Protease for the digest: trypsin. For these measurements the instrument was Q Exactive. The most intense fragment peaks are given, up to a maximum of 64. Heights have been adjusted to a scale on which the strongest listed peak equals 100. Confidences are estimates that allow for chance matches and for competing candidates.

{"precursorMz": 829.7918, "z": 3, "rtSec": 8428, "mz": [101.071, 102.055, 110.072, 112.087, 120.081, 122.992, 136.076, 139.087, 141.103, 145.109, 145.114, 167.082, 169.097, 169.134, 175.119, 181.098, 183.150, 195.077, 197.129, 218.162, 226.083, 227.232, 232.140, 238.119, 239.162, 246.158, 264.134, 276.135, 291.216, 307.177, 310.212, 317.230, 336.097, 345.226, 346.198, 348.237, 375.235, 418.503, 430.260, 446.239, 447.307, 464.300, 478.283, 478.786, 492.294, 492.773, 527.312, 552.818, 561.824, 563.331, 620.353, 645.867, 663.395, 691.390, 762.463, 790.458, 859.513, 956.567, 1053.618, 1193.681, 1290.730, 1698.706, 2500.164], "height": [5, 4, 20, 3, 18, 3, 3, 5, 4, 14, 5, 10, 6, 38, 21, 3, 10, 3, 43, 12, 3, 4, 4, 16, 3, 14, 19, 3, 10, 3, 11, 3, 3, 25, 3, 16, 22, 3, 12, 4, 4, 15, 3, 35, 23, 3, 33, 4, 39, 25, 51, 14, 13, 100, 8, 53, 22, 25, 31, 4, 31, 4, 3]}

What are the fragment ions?
175.119 -> y1 +R, 375.235 -> y3 +SL, 762.463 -> y5 +K[+144.1021]D, 859.513 -> y6 +P, 430.260 -> y6²⁺, 956.567 -> y7 +P, 478.786 -> y7²⁺, 1053.618 -> y8 +P, 527.312 -> y8²⁺, 246.158 -> b1 +[+144.1021]-T, 345.226 -> b2 +V, 492.294 -> b3 +F, 563.331 -> b4 +A, 620.353 -> b5 +G, 691.390 -> b6 +A, 790.458 -> b7 +V, 561.824 -> y9-H3PO4²⁺, 1193.681 -> y10-H3PO4, 1290.730 -> y11-H3PO4, 645.867 -> y11-H3PO4²⁺, 218.162 -> a1, 317.230 -> a2, 464.300 -> a3, 663.395 -> a6, 141.103 -> PA-CO internal, 169.097 -> PA internal, 169.134 -> VP-CO internal, 197.129 -> VP internal, 276.135 -> FAG internal, 310.212 -> PVL internal, 336.097 -> PAS[+79.9663] internal, 112.087 -> imm R-NH3, 120.081 -> imm F, 145.109 -> cleaved tag

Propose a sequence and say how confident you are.
[+144.1021]-TVFAGAVPVLPAS[+79.9663]PPPK[+144.1021]DSLR
Certainty: near certain, 99%